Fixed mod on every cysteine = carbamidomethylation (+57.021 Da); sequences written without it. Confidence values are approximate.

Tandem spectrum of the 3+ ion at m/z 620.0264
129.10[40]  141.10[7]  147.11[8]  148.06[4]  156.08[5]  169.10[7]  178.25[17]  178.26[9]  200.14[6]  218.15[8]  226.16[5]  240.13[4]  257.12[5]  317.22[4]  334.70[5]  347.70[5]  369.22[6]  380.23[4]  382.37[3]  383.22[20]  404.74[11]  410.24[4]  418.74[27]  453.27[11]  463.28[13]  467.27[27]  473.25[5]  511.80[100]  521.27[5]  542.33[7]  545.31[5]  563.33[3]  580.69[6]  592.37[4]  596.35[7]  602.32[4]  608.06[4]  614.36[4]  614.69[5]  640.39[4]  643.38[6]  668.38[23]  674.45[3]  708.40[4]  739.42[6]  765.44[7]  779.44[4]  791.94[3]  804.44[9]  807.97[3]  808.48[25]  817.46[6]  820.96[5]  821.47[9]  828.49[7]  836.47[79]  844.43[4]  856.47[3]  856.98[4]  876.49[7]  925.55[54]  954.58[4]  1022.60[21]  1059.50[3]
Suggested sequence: SPRKGAAPAPPGKTGPAVAK
Certainty: 0.99
PTMs: none
Precursor mass error: -0.6 ppm
Matched intensity: 74%
Source protein: Treacle protein (TCOF1, Q13428)
Residues: 381-400
Observed mass: 1857.057 Da
Termini: one end was not made by the enzyme
Residues the ladder does not order: S1-A7, G12-K13, G15-A17
Annotation:
- y(11)++, 511.80
- b(9), 836.47
- y(10), 925.55
- y(1)-H2O, 129.10
- b(9)++, 418.74
- b(10)++, 467.27
- a(9), 808.48
- b(7), 668.38
- y(11), 1022.60
- b(8)++, 383.22
- y(10)++, 463.28
- b(18)++ isotope, 821.47
- y(1), 147.11
- y(2), 218.15
- y(6), 542.33
- internal AP, 169.10
- internal AP-CO, 141.10
- b(8), 765.44
- y(9), 828.49
- y(2)-H2O, 200.14
- y(7), 643.38
- precursor-NH3+++ isotope, 614.69
- b(7)++, 334.70
- b(18)++, 820.96
- internal PPGK, 380.23
- y(3), 317.22
- precursor-NH3+++, 614.36
- a(7), 640.39
- internal AAP, 240.13

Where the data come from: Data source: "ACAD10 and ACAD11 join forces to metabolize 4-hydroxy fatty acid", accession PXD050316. Source organism: Homo sapiens. Recorded for this sample: material: cell lysate affinity pull-down; extract: anti-HA pull-down. The protease used was Glu-C. Run on Orbitrap Fusion Lumos, fragmented with HCD.